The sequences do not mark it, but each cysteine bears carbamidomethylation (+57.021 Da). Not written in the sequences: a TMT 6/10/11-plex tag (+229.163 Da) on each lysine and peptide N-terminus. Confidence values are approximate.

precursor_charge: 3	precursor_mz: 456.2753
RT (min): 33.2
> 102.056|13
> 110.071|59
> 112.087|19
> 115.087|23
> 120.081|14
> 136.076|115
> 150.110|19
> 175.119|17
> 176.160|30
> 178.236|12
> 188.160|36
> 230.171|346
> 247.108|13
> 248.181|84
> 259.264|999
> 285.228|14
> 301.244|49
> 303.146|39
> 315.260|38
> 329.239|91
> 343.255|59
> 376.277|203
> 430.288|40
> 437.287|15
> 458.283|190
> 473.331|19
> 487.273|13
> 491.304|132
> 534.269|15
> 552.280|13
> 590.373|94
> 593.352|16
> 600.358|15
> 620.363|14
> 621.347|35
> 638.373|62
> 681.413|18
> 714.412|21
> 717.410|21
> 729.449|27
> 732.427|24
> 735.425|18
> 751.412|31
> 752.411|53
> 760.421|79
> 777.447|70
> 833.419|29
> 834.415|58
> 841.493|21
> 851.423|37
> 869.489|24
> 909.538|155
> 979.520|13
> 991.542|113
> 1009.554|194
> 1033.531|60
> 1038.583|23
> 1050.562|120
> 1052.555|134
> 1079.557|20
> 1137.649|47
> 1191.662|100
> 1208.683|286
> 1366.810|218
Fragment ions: 376.277 (y1 +K); 491.304 (y2 +D); 590.373 (y3 +V); 909.538 (y5 +YR); 1038.583 (y6 +E); 329.239 (b1 +V); 458.283 (b2 +E); 621.347 (b3 +Y); 777.447 (b4 +R); 991.542 (b6 +VD); 729.449 (y4-NH3); 760.421 (b4-NH3); 487.273 (b6-H2O++); 301.244 (a1); 430.288 (a2); 593.352 (a3); 1366.810 (parent); 534.269 (internal-YRVD); 102.056 (imm. E); 112.087 (imm. R-NH3); 136.076 (imm. Y); 230.171 (cleaved tag)
Sequences that fit:
#1 VEYRVDK (prob. 99%)
Modifications: only the fixed ones; Molecular formula: C56[13C]8H105N13[15N]2O17; Theoretical neutral mass: 1365.8022 Da; Mass error: +1.4 ppm; Backbone bonds with an ion: 6 of 6; Protein's organism: Bacillus subtilis

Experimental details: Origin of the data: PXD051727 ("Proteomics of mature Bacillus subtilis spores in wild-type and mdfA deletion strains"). The sample was taken from Bacillus subtilis PY79. The sample: strain: PY79; material: mature spores; extract: high pH reversed-phase peptide fraction; fraction: 4. Proteins were subjected to digestion with trypsin. The measurements were made on Orbitrap Fusion.